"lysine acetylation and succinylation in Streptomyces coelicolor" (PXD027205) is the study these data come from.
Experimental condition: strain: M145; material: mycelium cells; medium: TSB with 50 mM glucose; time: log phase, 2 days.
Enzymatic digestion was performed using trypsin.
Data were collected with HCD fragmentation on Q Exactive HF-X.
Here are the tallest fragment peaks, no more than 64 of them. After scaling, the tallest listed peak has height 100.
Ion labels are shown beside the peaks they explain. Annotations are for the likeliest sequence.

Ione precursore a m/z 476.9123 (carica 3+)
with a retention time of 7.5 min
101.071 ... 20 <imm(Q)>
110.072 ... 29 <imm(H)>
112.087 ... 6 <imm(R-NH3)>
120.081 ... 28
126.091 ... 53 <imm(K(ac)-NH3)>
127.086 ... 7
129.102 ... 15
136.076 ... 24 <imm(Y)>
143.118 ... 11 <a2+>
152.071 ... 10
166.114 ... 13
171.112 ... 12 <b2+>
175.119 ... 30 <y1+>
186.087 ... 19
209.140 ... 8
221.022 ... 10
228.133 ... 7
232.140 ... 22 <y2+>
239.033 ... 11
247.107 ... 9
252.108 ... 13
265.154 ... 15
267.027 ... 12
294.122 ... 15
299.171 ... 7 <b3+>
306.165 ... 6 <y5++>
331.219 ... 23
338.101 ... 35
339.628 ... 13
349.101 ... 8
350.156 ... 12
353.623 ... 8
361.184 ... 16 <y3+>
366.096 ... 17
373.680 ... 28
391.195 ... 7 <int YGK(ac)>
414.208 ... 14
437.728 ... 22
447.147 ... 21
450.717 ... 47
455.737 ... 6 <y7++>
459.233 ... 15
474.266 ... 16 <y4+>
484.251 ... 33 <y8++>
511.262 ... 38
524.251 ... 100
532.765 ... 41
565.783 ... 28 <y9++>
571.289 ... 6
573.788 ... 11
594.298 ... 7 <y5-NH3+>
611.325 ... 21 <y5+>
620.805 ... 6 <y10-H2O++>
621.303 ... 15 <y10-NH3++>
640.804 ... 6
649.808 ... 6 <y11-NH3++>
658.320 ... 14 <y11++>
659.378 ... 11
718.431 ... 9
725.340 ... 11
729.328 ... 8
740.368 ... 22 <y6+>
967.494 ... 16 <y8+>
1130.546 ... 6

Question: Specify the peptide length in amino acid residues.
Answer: Peptide length = 12 residues.

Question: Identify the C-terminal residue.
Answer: That is arginine (R).

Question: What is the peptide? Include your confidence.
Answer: LGQYGK(ac)EHLEGR
P(correct): 99%
Also possible: n/a

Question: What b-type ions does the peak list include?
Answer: b2 and b3.

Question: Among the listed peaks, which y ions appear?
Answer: y1, y2, y3, y4, y5, y6, y7, y8, y9 and y11.

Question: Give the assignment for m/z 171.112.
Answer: m/z 171.112 represents b2+, namely the first 2 residues (LG), charge 1+.